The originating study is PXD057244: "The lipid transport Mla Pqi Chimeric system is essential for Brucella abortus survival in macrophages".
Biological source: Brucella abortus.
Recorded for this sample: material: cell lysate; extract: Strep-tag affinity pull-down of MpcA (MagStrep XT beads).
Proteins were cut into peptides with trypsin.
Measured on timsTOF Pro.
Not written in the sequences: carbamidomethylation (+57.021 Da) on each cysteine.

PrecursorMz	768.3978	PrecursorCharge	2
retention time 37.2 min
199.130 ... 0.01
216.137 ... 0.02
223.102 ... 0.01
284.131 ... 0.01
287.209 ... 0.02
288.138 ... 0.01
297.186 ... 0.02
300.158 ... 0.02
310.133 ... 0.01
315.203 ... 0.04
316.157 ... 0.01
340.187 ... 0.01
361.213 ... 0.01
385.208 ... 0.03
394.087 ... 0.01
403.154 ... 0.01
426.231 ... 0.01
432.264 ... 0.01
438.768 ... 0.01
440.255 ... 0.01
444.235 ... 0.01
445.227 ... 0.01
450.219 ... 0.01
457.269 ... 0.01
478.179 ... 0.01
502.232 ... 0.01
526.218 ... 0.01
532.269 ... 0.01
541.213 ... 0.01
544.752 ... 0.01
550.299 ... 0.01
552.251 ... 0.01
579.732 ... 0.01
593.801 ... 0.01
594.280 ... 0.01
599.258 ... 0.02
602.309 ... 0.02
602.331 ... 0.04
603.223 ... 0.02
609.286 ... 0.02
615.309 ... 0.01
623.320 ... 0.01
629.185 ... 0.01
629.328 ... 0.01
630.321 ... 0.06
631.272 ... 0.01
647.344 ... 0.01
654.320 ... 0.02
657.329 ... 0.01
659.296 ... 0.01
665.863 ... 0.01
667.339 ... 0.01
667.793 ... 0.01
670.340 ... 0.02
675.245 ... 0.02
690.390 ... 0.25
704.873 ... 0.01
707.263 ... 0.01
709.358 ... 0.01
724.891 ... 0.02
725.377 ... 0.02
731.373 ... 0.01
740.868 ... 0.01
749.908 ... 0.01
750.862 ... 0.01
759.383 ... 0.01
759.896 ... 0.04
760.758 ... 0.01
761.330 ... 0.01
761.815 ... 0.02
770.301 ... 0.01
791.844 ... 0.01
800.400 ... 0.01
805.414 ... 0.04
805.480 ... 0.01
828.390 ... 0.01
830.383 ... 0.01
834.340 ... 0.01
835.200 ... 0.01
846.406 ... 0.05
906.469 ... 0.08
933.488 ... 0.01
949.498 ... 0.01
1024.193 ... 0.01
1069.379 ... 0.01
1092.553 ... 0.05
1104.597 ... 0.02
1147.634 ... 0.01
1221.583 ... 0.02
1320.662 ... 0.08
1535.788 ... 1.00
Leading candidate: SKVEWTDPFIGTR
Match probability: 99%
Precursor mass error: +2.0 ppm; Explained intensity: 68%; Cleavages seen: 8 of 12; Organism: Brucella abortus; Order not shown by the fragments: P8-I10, G11-R13
Identified fragments: 1535.788 (precursor), 690.390 (y6), 906.469 (y8), 1320.662 (y11), 630.321 (b5), 846.406 (b7), 1092.553 (y9), 315.203 (b3), 759.896 (precursor-NH3^2+), 805.414 (y7), 602.331 (a5), 1221.583 (y10), 724.891 (y12^2+), 216.137 (b2), 287.209 (a3), 602.309 (b10^2+), 316.157 (y3-NH3), 426.231 (b4-H2O), 759.383 (precursor-H2O^2+), 828.390 (b7-H2O), 445.227 (y8-NH3^2+), 593.801 (b10-NH3^2+), 731.373 (b6)